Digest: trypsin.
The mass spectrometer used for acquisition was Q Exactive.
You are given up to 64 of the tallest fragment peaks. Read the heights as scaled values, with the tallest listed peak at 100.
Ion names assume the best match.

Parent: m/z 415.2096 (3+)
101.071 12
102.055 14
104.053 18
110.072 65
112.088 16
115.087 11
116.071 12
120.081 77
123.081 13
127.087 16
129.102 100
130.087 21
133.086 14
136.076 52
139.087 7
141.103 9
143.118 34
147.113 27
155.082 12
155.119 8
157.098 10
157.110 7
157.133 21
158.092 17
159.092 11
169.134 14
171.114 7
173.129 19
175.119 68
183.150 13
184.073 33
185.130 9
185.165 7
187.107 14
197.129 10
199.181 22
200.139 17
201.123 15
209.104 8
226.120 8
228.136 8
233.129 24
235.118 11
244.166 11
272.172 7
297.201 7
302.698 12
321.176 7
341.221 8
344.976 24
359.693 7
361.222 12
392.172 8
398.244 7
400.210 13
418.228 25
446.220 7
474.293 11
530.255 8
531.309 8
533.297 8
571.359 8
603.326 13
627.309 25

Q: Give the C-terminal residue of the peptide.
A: Lysine, i.e. K.

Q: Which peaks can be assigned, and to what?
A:
ion	m/z
y1 +K	147.113
y3 +SS	321.176
y4 +P	418.228
y5 +L	531.309
y7 2+ +HM	400.210
y1-H2O	129.102
y1-NH3	130.087
a2	157.098
immonium M	104.053
immonium H	110.072
immonium Y	136.076

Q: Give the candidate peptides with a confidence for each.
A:
* SPYPHMLPSSK | 99%

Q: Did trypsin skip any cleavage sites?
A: Missed sites: 0.

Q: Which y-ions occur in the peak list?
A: y1, y3, y4, y5 and y7.

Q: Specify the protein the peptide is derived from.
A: Thiosulfate sulfurtransferase (NCU06017, Q7S3W5), residues 98 to 108.